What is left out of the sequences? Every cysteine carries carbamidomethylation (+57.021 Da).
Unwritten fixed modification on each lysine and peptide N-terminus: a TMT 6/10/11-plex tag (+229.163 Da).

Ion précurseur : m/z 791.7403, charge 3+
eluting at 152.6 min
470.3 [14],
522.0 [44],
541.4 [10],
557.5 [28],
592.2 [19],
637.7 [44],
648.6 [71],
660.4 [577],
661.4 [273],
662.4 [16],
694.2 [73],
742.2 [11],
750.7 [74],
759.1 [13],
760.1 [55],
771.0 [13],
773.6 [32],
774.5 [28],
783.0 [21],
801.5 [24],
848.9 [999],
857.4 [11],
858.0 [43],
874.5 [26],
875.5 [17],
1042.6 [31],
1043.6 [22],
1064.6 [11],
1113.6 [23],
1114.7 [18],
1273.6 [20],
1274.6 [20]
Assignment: ESPDGNNVACILTLPPYQR (90%)
Modified residues: only the fixed ones; Chemical formula: C100[13C]4H166N27[15N]O33S; Calculated mass: 2372.1997 Da; Mass error: -0.3 ppm; Explained intensity: 81%; Bonds covered: 5 of 18; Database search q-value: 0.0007; Order not shown by the fragments: E1-V8, C10-L12, P15-R19
Fragment assignments:
848.9: b14-H2O^2
660.4: y5
661.4: y5 isotope
750.7: b12^2
522.0: b8^2
773.6: y6
1042.6: b8
557.5: b9^2
874.5: y7
1113.6: b9
1043.6: b8 isotope
1114.7: b9 isotope
875.5: y7 isotope

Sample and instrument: Sample organism: Homo sapiens. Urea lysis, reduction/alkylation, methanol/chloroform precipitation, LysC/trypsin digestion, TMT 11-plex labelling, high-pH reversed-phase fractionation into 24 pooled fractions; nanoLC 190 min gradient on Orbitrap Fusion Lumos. The sample: run type: fraction series; strain: Jurkat; material: cells; health: T-cell acute lymphoblastic leukemia cell line; time: 4 hours; tmt channels: vehicle (DMSO) x3, ALV1 1 µM, ALV2 1 µM; fraction: 24. Proteins were subjected to digestion with trypsin. Acquisition: CID on Orbitrap Fusion Lumos. Expect fragment mass errors of up to 0.5 m/z.